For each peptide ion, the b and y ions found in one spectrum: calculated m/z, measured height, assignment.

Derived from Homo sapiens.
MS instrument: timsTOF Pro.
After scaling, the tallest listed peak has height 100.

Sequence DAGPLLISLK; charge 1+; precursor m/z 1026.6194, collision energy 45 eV
341.1456  100 b4
567.3137  47 b6
680.3978  21 b7
767.4298  26 b8
783.5339  36 y7
840.5553  20 y8
880.5139  29 b9

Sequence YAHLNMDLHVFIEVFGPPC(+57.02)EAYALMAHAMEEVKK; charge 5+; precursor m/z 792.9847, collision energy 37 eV
235.1077  24 b2
243.1290  25 b4²⁺
372.1666  34 b3
485.2507  5 b4
486.2526  28 y8²⁺
548.2557  48 b9²⁺
587.2914  9 y10²⁺
597.7899  60 b10²⁺
599.2936  49 b5
671.3240  100 b11²⁺
679.3520  39 y12²⁺
727.8661  58 b12²⁺
730.3341  52 b6
760.8836  44 y13²⁺
763.4019  4 y6
792.3874  75 b13²⁺
796.4022  35 y14²⁺
834.4390  26 y7
841.9216  35 b14²⁺
860.9235  47 y15²⁺
915.4558  34 b15²⁺
940.9388  31 y16²⁺
943.9666  18 b16²⁺
958.4451  23 b8
971.4979  17 y8
989.4652  52 y17²⁺
992.4929  21 b17²⁺
1037.9916  10 y18²⁺
1042.5350  30 y9
1066.5023  33 y19²⁺
1095.5040  26 b9
1140.0365  29 y20²⁺
1173.5754  34 y10
1194.5724  29 b10
1221.0745  25 b21²⁺
1341.6409  27 b11
1357.6967  34 y12

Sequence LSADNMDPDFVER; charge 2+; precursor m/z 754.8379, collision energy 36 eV
304.1616  42 y2
387.1874  47 b4
403.2299  89 y3
501.2303  39 b5
632.2708  36 b6
747.2978  41 b7
762.3781  99 y6
877.4050  100 y7
959.3775  29 b9
1008.4455  44 y8
1122.4884  56 y9
1237.5154  31 y10
1334.5569  24 b12

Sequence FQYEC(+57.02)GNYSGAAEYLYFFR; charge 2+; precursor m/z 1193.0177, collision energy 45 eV
276.1343  72 b2
469.2558  59 y3
568.2402  83 b4
632.3191  100 y4
745.4032  89 y5
899.3352  90 b7
908.4665  31 y6
1037.5092  45 y7
1062.3986  68 b8
1323.6368  27 y11
1348.5262  75 b12
1600.7430  10 y13

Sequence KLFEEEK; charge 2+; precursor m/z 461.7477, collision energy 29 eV
276.1554  39 y2
405.1980  43 y3
534.2406  70 y4
681.3090  80 y5
776.3825  100 b6
794.3931  49 y6

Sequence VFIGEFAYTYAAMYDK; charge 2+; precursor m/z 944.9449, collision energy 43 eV
247.1441  100 b2
417.2496  42 b4
425.2031  43 y3
546.2922  50 b5
556.2436  48 y4
627.2807  56 y5
693.3607  29 b6
698.3178  35 y6
764.3978  17 b7
861.3811  4 y7
962.4288  29 y8
1125.4921  23 y9
1196.5293  50 y10
1343.5977  25 y11
1529.6617  18 y13

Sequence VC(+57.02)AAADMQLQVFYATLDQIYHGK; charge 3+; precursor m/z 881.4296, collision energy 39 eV
260.1064  24 b2
331.1435  36 b3
341.1932  43 y3
402.1806  54 b4
473.2177  44 b5
504.2565  47 y4
588.2446  42 b6
617.3406  23 y5
654.8328  42 y11²⁺
719.2851  74 b7
728.3670  62 y12²⁺
745.3992  45 y6
841.9305  100 y14²⁺
847.3437  33 b8
860.4261  34 y7
973.5101  58 y8
1074.5579  35 y9
1085.5355  56 y18²⁺
1121.0541  53 y19²⁺
1145.5950  54 y10
1156.5726  49 y20²⁺
1187.5547  39 b11
1192.0912  44 y21²⁺
1308.6583  41 y11
1455.7267  32 y12
1554.7952  25 y13

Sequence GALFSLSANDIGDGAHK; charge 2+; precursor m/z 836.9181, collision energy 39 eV
242.1499  100 b3
412.2303  41 y4
584.2787  78 y6
697.3628  83 y7
812.3897  66 y8
926.4326  77 y9
976.4734  55 b10
997.4697  47 y10
1084.5018  57 y11
1197.5858  82 y12
1284.6179  36 y13